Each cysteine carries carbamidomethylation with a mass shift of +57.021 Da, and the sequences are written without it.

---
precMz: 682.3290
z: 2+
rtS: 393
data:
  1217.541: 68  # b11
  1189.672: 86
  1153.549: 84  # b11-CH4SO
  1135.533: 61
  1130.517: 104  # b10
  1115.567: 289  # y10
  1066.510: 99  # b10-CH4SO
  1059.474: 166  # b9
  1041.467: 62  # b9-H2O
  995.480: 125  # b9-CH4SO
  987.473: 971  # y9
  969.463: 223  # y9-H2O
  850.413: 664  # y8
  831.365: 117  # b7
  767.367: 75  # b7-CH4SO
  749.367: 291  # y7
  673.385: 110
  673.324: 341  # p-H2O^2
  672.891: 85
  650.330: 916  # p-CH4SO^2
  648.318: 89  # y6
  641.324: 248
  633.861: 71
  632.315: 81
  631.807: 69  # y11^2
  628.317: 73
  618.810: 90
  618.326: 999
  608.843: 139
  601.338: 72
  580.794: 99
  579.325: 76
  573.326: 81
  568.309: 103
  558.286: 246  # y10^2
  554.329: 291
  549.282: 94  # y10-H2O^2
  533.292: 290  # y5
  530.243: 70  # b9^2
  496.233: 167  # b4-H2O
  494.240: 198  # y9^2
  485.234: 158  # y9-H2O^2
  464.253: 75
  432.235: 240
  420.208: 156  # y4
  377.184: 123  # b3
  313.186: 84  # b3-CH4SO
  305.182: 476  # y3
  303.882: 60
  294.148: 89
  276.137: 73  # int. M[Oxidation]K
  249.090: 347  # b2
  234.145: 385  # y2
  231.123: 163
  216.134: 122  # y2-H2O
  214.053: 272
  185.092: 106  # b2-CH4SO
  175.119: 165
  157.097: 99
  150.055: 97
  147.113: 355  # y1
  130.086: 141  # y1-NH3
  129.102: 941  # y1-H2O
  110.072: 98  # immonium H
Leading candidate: TM[Oxidation]KHTTDLDASK, probability 99%
Mass error: -1.1 ppm; Explained intensity: 70%; Source protein: Creatine kinase U-type, mitochondrial (CKMT1A, P12532); Position in protein: 137-148; Neutral mass: 1362.643 Da

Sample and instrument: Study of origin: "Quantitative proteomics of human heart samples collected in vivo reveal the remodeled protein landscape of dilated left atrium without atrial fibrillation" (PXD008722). The sample originates from Homo sapiens. Sample conditions: material: right atrium biopsy; clinical group: mitral valve regurgitation; fraction: 1. Protein digestion was performed with trypsin. Tandem mass spectra were obtained on Q Exactive by means of HCD fragmentation.